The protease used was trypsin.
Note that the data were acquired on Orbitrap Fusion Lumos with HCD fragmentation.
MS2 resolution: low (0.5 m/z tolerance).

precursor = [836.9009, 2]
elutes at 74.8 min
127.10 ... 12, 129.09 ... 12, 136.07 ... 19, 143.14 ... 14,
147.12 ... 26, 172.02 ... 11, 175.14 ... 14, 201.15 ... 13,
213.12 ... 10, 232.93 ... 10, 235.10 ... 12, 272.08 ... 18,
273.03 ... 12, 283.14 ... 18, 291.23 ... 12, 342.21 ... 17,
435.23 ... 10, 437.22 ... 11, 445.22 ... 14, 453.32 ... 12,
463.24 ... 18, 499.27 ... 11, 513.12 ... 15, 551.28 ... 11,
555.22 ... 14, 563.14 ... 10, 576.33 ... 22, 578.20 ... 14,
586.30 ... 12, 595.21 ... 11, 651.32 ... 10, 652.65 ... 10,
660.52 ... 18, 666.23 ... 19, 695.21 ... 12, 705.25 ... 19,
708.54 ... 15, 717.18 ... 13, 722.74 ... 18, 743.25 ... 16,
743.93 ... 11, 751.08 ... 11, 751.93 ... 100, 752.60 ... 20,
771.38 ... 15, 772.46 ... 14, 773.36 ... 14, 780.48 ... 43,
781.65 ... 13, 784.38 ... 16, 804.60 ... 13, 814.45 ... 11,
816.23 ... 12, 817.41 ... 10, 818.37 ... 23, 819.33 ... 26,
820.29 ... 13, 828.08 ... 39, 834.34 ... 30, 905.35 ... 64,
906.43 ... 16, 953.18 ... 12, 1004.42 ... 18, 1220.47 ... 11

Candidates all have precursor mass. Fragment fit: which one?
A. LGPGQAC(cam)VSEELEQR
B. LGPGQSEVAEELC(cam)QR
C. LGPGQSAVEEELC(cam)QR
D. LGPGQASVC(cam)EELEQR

B fits best.

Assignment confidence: 0.99
Fragment annotation: 175.14 y1; 463.24 y3; 576.33 y4; 705.25 y5; 834.34 y6; 905.35 y7; 1004.42 y8; 1220.47 y10; 751.93 y13++; 780.48 y14++; 435.23 b5-H2O; 651.32 b7-H2O; 143.14 a2; 453.32 b5 or y7++; 828.08 parent-H2O++; 906.43 y7 isotope